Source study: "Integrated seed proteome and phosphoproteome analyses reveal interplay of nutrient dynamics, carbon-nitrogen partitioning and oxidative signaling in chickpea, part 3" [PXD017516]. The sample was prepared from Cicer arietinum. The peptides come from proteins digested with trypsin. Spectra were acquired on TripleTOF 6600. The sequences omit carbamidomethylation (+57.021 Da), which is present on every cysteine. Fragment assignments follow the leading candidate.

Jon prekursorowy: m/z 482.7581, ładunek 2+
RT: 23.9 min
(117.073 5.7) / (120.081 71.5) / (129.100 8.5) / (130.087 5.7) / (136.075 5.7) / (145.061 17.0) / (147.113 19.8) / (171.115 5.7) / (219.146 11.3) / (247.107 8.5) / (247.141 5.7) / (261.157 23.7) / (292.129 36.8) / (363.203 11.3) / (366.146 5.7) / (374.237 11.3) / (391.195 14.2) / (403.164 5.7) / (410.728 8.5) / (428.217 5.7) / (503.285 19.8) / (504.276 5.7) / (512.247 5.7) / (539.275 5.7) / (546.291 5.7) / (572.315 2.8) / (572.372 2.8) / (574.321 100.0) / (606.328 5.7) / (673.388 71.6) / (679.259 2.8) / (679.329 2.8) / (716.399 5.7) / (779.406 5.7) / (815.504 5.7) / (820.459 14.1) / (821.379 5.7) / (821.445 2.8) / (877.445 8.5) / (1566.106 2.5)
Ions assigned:
y1	147.113
y2	261.157
y3	374.237
y4	503.285
y5	574.321
y6	673.388
y7	820.459
y7²⁺	410.728
b2	145.061
b3	292.129
b4	391.195
y1-NH3	130.087
a4	363.203
int(AELN)	428.217
F immonium	120.081
Top hit: SGFVAELNK
Confidence in the match: very high, 99%
Close rivals: none found
PTMs: none
Molecular formula: C43H69N11O14
Precursor mass error: -0.9 ppm
Bonds covered: 7 of 8
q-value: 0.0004
Protein match: Uncharacterized protein LOC101505538 (LOC101505538, A0A1S2XZD0)
Protein positions: 184-192
Precursor neutral mass: 963.502 Da
Stretches of unproven order: S1-G2